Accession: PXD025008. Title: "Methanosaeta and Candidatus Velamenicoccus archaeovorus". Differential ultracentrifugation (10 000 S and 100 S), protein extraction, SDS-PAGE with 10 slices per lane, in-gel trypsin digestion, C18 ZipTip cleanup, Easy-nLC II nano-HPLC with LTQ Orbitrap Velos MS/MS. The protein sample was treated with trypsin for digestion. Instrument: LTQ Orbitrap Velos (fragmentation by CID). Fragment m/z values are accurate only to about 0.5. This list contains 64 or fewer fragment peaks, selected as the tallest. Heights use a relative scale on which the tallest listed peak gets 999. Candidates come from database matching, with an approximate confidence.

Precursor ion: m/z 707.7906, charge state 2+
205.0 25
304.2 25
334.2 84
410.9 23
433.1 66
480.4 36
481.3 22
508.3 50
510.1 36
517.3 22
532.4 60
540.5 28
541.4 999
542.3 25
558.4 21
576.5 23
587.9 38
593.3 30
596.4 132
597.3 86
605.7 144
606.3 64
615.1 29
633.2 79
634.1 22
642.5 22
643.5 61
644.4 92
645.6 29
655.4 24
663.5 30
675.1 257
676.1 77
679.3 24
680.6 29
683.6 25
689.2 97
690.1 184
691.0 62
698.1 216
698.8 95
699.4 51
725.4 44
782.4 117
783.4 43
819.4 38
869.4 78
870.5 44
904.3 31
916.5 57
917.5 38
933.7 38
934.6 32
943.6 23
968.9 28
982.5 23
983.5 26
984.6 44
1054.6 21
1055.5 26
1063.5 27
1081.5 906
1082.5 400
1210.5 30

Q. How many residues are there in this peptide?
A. 12 amino acid residues.

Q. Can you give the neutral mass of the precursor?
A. With 1.00728 as the proton mass, (m/z − 1.00728) × 2 = 1413.567 Da.

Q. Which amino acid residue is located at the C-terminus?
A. The residue is arginine (R).

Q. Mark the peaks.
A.
mz,ion
205.0,b2
304.2,y2
334.2,b3
541.4,y9^2
596.4,y4
605.7,y10^2
633.2,b6
634.1,b6 M+1
690.1,b7
691.0,b7 M+1
698.8,parent-18^2
725.4,y5
782.4,y6
783.4,y6 M+1
819.4,b8
869.4,y7
870.5,y7 M+1
982.5,b9
984.6,y8
1063.5,y9-18
1081.5,y9
1082.5,y9 M+1
1210.5,y10

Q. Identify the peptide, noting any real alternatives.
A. GFEPDSGEYEER
Match probability: 99%

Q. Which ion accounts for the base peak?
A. Peak m/z 541.4 -> y9^2: the last 9 residues (PDSGEYEER), charge 2+.